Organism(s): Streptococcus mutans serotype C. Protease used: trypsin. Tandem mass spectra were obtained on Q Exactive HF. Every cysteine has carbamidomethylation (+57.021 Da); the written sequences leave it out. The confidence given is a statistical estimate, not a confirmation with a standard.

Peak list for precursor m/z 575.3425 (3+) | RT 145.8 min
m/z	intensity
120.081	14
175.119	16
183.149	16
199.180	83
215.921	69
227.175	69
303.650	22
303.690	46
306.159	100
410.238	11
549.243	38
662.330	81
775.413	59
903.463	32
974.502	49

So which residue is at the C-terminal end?
It is arginine (R).

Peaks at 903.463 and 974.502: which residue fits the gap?
The separation is 71.039, consistent with alanine (A) at residue mass 71.037.

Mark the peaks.
y1 +R 175.119, y2 +M 306.159, y4 +QD 549.243, y5 +I 662.330, y6 +I 775.413, y7 +Q 903.463, y8 +A 974.502, b2 +LL 227.175, a2 199.180, int. PIAQ 410.238

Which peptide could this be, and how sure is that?
LLLLSPIAQIIQDMR (prob. 99%)

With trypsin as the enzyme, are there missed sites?
Count: 0.

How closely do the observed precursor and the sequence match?
Using the theoretical m/z of 575.3428, one obtains an error of -0.5 ppm.